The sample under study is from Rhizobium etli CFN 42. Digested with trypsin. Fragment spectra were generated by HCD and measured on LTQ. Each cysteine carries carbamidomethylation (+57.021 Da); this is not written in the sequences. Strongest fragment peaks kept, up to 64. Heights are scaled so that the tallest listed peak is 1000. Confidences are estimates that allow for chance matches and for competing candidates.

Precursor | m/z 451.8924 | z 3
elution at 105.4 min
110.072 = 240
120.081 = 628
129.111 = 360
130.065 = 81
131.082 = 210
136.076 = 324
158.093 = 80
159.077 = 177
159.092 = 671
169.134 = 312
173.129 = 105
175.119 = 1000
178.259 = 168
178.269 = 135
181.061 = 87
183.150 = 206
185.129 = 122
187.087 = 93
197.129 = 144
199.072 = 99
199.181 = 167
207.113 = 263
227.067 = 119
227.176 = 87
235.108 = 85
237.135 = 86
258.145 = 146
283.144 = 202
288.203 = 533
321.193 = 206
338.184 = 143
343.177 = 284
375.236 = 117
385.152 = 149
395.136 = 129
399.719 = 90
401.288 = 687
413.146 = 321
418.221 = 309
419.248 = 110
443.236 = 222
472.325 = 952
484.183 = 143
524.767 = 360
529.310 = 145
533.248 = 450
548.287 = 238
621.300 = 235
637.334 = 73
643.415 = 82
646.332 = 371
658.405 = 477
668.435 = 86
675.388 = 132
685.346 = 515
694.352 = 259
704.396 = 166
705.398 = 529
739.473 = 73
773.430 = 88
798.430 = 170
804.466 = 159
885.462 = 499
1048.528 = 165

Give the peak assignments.
110.072 imm. H, 120.081 imm. F, 131.082 a2+, 136.076 imm. Y, 158.093 y1-NH3+, 159.077 b2+, 175.119 y1+, 338.184 int(SIH), 343.177 y5++, 399.719 y6++, 419.248 y3+, 443.236 y7++, 548.287 y4+, 685.346 y5+, 798.430 y6+, 885.462 y7+

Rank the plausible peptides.
ASFYSIHELMR 0.99
Looks chimeric with: EDWAIIR/2 at m/z 451.74, with 288.203 y2+, 401.288 y3+, 472.325 y4+, 658.405 y5+, 773.430 y6+